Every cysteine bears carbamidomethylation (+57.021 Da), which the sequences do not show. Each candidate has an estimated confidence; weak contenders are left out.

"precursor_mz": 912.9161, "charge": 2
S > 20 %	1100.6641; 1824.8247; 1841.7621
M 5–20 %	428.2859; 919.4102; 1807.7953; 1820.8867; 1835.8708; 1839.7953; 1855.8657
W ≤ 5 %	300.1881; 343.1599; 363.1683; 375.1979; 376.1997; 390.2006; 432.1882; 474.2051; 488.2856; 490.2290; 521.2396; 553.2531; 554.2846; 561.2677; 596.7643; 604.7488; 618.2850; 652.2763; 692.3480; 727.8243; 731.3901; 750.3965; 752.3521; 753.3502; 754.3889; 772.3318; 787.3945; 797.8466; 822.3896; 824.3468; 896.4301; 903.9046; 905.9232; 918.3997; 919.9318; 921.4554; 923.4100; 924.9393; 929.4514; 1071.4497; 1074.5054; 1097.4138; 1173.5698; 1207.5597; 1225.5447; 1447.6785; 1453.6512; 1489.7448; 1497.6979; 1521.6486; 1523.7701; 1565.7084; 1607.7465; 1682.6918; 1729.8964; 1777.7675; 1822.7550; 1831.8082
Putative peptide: QDVFQGQEAAVMMDQK
Confidence in the match: highly likely, 90%
Molecular formula: C76H121N21O27S2 | Monoisotopic mass: 1823.8182 Da | Share of listed intensity explained: 35% | Bonds covered: 8 of 15 | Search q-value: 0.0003 | Protein match: Nuclear receptor coactivator 3 (Ncoa3, O09000) | Position in protein: 1099-1114 | Observed mass: 1823.818 Da | Residues whose order the peaks leave open: Q1-V3, G6-A9, D14-K16
Fragment matches: b3 343.16 | y3 390.20 | b4 490.23 | y4 521.24 | b5 618.29 | y5 652.28 | y7 822.39 | precursor-H2O 2+ 903.90 | b10 1074.51 | b11 1173.57 | y11 1207.56 | precursor 1824.82

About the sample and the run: The sample under study is from Mus musculus. The proteins had been digested by trypsin. Spectra were acquired on timsTOF Pro 2. The peak lists were processed by MaxQuant, which moves fragments of known charge to their 1+ m/z.